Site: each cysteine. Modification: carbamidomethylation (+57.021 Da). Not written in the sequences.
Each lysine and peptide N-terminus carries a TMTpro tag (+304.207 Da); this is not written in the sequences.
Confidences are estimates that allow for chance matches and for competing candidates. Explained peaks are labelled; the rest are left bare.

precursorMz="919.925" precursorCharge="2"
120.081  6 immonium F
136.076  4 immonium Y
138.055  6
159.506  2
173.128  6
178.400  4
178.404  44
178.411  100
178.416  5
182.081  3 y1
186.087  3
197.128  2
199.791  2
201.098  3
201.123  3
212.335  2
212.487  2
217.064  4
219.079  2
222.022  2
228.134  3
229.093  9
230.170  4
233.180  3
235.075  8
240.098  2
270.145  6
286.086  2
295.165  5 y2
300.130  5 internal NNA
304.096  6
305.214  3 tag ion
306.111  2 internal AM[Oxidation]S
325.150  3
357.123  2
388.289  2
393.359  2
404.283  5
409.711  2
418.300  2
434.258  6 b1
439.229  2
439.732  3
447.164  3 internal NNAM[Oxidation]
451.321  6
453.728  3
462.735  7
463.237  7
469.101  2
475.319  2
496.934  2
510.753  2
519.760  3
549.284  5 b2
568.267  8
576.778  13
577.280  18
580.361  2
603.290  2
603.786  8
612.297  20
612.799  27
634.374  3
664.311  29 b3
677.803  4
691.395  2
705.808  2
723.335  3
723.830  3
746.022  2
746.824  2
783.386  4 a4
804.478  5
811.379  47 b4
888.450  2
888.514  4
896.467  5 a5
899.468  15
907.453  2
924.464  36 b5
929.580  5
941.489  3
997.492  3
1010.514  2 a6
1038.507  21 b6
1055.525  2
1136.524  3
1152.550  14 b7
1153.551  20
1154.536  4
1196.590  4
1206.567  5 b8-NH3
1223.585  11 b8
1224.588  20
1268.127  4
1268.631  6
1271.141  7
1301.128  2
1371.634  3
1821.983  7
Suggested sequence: EDDFLNNAM[Oxidation]SSLY, firm
PTMs: oxidation on M9 | Share of listed intensity explained: 29% | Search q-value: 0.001 | Species: Homo sapiens | Measured neutral mass: 1837.835 Da | Cleavage: one end was not made by the enzyme

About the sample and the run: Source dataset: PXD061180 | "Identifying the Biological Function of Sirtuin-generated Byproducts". In terms of species, the sample is from Homo sapiens. Recorded for this sample: strain: HCT116; material: cell lysate; extract: soluble fraction after 48-58 °C heat gradient; multiplexed treatments: water control, O-acetyl-ADP-ribose, ADP-ribose, nicotinamide, NAD, AMP (1 mM each). Enzyme: trypsin. The spectra come from Orbitrap Fusion Lumos, and fragmentation was by HCD.